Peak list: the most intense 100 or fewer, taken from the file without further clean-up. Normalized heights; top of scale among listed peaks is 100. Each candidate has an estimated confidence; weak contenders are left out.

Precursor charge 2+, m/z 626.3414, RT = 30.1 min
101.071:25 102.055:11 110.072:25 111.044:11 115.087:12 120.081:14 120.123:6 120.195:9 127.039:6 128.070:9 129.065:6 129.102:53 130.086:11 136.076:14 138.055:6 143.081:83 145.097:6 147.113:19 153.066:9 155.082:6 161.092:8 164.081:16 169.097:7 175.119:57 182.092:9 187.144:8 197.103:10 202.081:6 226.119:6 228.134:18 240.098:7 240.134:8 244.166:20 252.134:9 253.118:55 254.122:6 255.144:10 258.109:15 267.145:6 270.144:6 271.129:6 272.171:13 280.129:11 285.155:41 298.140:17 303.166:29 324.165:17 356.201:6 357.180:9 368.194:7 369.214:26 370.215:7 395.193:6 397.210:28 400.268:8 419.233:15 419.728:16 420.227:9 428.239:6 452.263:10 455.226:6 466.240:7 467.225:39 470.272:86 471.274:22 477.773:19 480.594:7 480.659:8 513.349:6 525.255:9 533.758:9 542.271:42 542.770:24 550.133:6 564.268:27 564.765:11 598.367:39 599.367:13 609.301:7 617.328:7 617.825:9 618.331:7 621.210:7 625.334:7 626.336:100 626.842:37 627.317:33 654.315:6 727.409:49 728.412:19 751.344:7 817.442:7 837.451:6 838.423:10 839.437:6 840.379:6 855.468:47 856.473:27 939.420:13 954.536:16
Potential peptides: {"[Gln->pyro-Glu]-QSVVQEKPTPR": "99%"}
Mods: cyclisation to pyroglutamate on the N-terminus
Chemical formula: C54H90N16O18
Calculated monoisotopic mass: 1250.6619 Da
Share of listed intensity explained: 45%
Bond coverage: 7 of 10
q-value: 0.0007
Measured neutral mass: 1250.668 Da
Residues whose order the peaks leave open: Q1-V3, P8-T9
Fragment assignments: imm. Q (101.071), imm. E (102.055), y1 (175.119), y2-NH3 (255.144), a3 (270.144), y2 (272.171), b3-H2O (280.129), b3 (298.140), a4 (369.214), a4 M+1 (370.215), b4 (397.210), y7-H2O++ (419.233), y7-NH3++ (419.728), y7-NH3++ M+1 (420.227), y7++ (428.239), y4-H2O (452.263), y4 (470.272), y4 M+1 (471.274), y8++ (477.773), y5 (598.367), y5 M+1 (599.367), precursor-H2O++ (617.328), precursor-NH3++ (617.825), precursor-NH3++ M+1 (618.331), precursor++ (626.336), precursor++ M+1 (626.842), b6 (654.315), y6 (727.409), y6 M+1 (728.412), y7-H2O (837.451), y7 (855.468), y7 M+1 (856.473), y8 (954.536)

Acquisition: Sampled organism(s): Drosophila melanogaster. Proteolytic enzyme: trypsin. Mass spectrometer: Q Exactive. Fragmentation method: HCD.